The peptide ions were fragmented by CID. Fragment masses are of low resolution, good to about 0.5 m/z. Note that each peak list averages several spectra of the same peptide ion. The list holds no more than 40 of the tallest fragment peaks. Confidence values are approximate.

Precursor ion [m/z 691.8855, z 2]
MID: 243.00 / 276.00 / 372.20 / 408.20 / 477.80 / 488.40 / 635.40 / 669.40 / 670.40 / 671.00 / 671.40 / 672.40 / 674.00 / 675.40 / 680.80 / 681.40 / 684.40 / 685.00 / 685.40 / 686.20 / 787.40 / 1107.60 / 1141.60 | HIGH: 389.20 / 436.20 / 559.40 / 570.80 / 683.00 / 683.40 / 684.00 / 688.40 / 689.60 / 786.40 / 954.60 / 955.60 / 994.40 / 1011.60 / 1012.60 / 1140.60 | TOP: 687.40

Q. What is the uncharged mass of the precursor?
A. From (m/z − 1.00728) × 2 we get 1381.756 Da.

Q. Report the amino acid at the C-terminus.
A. R = arginine.

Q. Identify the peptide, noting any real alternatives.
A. {"LEEGPAVQAVLTR": "99%"}

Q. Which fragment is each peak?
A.
- 389.20: y3
- 488.40: y4
- 559.40: y5
- 687.40: y6
- 786.40: y7
- 954.60: y9
- 477.80: y9²⁺
- 1011.60: y10
- 1140.60: y11
- 570.80: y11²⁺
- 635.40: y12²⁺
- 243.00: b2
- 372.20: b3
- 994.40: b10
- 1107.60: b11
- 669.40: y6-H2O
- 670.40: y6-NH3
- 683.00: p-H2O²⁺
- 688.40: y6 iso1
- 787.40: y7 iso1
- 955.60: y9 iso1
- 1012.60: y10 iso1
- 1141.60: y11 iso1